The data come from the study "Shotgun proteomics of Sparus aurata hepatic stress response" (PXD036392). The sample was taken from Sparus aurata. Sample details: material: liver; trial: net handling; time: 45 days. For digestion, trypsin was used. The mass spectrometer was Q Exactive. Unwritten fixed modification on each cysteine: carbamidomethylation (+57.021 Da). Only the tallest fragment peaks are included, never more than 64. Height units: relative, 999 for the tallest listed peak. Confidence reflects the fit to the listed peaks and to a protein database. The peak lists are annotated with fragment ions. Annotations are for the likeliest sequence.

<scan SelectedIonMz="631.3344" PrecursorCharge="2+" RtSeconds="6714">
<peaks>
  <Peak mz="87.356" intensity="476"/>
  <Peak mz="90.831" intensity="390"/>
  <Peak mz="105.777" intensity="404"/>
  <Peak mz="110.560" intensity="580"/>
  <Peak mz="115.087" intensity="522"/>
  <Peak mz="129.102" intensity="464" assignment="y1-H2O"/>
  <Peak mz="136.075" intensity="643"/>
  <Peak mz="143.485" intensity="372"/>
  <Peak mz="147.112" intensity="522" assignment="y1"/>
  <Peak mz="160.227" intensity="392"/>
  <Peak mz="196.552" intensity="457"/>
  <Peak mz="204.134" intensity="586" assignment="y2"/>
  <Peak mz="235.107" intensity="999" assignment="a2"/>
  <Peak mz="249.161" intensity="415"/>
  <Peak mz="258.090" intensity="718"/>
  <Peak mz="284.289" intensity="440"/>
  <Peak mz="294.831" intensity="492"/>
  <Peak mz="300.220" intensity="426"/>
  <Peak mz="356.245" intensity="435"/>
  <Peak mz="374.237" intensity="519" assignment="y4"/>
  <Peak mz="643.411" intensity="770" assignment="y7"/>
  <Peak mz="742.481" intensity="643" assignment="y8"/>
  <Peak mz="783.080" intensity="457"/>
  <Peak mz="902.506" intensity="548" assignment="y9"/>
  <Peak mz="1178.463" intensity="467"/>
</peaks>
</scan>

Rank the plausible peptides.
DFPCVAVVGLGK
ID confidence: 99%

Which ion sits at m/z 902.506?
The peak at m/z 902.506 is y9: the last 9 residues (CVAVVGLGK), charge 1+.